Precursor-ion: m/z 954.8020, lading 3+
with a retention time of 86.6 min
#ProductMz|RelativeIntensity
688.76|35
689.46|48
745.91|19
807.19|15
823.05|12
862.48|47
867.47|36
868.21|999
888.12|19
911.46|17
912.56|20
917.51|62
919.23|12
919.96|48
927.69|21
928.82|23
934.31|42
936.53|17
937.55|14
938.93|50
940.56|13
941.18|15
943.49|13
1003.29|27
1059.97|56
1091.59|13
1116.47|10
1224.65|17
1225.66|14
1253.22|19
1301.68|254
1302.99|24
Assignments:
y11 2+ 689.46
y23 3+ 868.21
y16 2+ 938.93
y18 2+ 1059.97
y23 2+ 1301.68
Rank 1: IFPGDTILETGEVIPPMRDFPDQ(deam)HH, probability 0.60; or IFPGDTILETGEVIPPMR(cit)DFPDQHH, probability 0.20
Too few site-determining ions to place the modification firmly.

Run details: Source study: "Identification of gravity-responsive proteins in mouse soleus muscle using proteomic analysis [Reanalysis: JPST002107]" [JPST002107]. The sample analysed here came from Mus musculus. Protease used: trypsin. Run on LTQ Orbitrap Elite, fragmented with CID. Low-resolution MS/MS; allow 0.5 m/z on fragment masses.